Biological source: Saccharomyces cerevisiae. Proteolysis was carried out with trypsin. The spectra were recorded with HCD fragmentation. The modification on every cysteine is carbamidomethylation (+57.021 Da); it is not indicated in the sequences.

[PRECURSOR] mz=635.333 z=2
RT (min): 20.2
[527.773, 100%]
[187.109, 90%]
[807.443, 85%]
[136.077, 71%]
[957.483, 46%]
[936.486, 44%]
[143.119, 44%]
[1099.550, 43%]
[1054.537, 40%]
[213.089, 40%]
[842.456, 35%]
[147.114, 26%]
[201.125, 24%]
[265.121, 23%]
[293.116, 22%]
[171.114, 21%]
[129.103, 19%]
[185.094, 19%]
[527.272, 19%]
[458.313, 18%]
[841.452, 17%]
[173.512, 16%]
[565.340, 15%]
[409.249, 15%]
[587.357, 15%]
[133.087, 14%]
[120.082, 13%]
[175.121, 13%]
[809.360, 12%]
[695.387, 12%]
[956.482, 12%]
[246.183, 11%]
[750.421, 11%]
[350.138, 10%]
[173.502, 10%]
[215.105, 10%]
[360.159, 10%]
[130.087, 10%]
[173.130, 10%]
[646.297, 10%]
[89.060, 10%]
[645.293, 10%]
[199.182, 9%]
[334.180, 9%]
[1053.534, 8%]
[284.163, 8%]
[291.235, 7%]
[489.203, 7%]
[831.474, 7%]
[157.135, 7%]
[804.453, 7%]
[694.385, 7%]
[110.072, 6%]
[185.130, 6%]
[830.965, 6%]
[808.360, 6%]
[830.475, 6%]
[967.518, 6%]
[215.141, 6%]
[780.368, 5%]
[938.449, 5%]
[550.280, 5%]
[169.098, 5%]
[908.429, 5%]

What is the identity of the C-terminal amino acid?
R = arginine.

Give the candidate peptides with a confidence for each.
AVYEGYEGLLR
ID confidence: high

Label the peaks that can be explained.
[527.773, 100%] n/a
[187.109, 90%] n/a
[807.443, 85%] y7
[136.077, 71%] imm Y
[957.483, 46%] n/a
[936.486, 44%] y8
[143.119, 44%] a2
[1099.550, 43%] y9
[1054.537, 40%] n/a
[213.089, 40%] n/a
[842.456, 35%] n/a
[147.114, 26%] n/a
[201.125, 24%] n/a
[265.121, 23%] n/a
[293.116, 22%] n/a
[171.114, 21%] b2
[129.103, 19%] n/a
[185.094, 19%] n/a
[527.272, 19%] n/a
[458.313, 18%] y4
[841.452, 17%] n/a
[173.512, 16%] n/a
[565.340, 15%] n/a
[409.249, 15%] n/a
[587.357, 15%] y5
[133.087, 14%] n/a
[120.082, 13%] n/a
[175.121, 13%] y1
[809.360, 12%] n/a
[695.387, 12%] n/a
[956.482, 12%] n/a
[246.183, 11%] n/a
[750.421, 11%] y6
[350.138, 10%] int(YEG)
[173.502, 10%] n/a
[215.105, 10%] n/a
[360.159, 10%] n/a
[130.087, 10%] n/a
[173.130, 10%] n/a
[646.297, 10%] n/a
[89.060, 10%] n/a
[645.293, 10%] n/a
[199.182, 9%] n/a
[334.180, 9%] b3
[1053.534, 8%] n/a
[284.163, 8%] n/a
[291.235, 7%] n/a
[489.203, 7%] n/a
[831.474, 7%] n/a
[157.135, 7%] n/a
[804.453, 7%] n/a
[694.385, 7%] n/a
[110.072, 6%] n/a
[185.130, 6%] n/a
[830.965, 6%] n/a
[808.360, 6%] n/a
[830.475, 6%] n/a
[967.518, 6%] n/a
[215.141, 6%] n/a
[780.368, 5%] n/a
[938.449, 5%] n/a
[550.280, 5%] y9^2
[169.098, 5%] n/a
[908.429, 5%] n/a